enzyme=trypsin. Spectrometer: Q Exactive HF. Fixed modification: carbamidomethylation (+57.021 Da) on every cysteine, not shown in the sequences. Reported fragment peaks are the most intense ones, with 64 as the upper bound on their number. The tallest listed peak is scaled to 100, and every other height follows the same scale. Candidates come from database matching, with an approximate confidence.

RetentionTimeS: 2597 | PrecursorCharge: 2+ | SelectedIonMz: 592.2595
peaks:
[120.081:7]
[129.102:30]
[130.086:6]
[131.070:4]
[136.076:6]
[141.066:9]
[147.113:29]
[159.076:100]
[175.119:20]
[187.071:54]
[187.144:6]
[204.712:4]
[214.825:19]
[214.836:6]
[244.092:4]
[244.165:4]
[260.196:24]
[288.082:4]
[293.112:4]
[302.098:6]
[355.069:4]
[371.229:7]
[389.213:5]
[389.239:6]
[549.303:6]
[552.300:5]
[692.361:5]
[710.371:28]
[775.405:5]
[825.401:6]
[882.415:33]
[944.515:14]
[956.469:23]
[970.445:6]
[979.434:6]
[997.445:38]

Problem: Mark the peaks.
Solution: y1+ +K = 147.113, y2+ +L = 260.196, y3+ +E = 389.239, y4+ +Y = 552.300, y6+ +GT = 710.371, y7+ +D = 825.401, y8+ +G = 882.415, y9+ +D = 997.445, b2+ +DA = 187.071, b3+ +D = 302.098, y1-H2O+ = 129.102, y1-NH3+ = 130.086, y3-H2O+ = 371.229, y6-H2O+ = 692.361, y9-H2O+ = 979.434, a2+ = 159.076, internal ADG = 244.092, internal DGD = 288.082, internal YE = 293.112, imm(Y) = 136.076

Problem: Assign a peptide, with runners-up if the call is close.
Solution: DADGDGTYELK [99%]

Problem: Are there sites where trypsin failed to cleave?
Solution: Missed cleavages: none.

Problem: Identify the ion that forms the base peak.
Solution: mz=159.076; ion=a2+; description=the first 2 residues (DA), charge 1+, minus CO

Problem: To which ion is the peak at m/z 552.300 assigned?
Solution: The peak at m/z 552.300 is the ion y4+, which here means the last 4 residues (YELK), charge 1+.